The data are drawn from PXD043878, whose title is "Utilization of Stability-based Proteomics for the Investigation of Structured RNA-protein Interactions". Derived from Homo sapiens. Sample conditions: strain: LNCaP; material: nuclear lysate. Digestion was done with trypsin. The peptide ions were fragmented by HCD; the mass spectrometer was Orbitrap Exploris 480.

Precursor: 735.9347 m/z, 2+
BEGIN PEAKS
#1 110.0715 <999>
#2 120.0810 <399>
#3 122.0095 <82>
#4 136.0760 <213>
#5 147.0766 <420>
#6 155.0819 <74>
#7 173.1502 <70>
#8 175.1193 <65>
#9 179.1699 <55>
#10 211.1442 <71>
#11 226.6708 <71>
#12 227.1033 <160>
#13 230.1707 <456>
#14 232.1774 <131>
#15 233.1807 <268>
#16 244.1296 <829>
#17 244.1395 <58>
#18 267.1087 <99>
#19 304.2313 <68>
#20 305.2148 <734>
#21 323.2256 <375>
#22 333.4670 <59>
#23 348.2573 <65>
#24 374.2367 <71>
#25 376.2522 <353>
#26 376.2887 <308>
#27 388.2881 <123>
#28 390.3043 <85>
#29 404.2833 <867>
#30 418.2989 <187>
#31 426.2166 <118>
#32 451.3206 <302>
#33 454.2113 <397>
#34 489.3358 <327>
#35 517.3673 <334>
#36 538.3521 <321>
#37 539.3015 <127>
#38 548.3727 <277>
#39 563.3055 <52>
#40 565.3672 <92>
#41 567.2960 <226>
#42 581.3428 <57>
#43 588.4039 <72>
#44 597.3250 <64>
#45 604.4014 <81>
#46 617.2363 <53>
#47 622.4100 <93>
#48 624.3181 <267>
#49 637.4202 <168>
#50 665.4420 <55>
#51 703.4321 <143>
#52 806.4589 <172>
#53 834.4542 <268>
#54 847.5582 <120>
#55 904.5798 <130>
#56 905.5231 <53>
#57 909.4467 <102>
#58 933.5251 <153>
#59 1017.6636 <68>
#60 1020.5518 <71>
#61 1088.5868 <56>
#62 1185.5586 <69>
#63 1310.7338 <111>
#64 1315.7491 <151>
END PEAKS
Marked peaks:
ion	m/z
y1	451.3206
y2	538.3521
y3	637.4202
y5	847.5582
y6	904.5798
y7	1017.6636
b1	454.2113
b2	567.2960
b3	624.3181
b5	834.4542
b6	933.5251
b7	1020.5518
a1	426.2166
a2	539.3015
a5	806.4589
a6	905.5231
tag ion	305.2148
Top hit: (+304.21)-C(+45.99)LGPLVSK(+304.21), 99%
Elemental formula: C53[13C]14H117N11[15N]4O16S2 | Precursor error: -3.2 ppm | Cleavages seen: 6 of 7 | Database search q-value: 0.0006 | Protein's organism: Homo sapiens | Order not shown by the fragments: P4-L5